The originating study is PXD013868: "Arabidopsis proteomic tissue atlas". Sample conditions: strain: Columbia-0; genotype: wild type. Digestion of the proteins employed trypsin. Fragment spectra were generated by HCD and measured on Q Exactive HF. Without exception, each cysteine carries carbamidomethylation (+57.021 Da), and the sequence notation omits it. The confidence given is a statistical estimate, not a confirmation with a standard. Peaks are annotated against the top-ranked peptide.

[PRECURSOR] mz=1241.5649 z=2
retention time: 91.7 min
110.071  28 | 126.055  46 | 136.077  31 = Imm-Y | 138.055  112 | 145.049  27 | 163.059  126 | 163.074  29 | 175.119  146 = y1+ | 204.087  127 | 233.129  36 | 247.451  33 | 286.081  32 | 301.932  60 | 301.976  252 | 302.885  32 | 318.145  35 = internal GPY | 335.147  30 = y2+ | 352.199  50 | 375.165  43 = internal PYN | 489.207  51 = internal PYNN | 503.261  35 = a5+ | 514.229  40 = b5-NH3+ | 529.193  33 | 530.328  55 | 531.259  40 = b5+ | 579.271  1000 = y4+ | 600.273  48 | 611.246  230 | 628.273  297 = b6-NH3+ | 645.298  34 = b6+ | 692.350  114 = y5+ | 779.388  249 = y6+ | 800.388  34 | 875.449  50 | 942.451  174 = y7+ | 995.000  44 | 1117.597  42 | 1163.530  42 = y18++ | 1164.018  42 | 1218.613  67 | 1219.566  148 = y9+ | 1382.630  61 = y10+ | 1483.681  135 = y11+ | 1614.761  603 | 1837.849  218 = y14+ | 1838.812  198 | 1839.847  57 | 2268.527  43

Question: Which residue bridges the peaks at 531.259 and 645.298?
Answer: Between the peaks lies a gap of 114.039, matching asparagine (N), for which the residue mass is 114.043.

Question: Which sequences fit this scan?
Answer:
  VGPYNNPQETYNYYSLPFCR (secure, 99%)

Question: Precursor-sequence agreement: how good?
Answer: Theoretical m/z = 1241.5602, thus error = +3.7 ppm.

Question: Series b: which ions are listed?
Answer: b5 and b6.

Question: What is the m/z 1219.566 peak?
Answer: The peak at m/z 1219.566 is the ion y9+, which here means the last 9 residues (NYYSLPFCR), charge 1+.

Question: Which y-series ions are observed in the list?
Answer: y1, y2, y4, y5, y6, y7, y9, y10, y11, y14 and y18.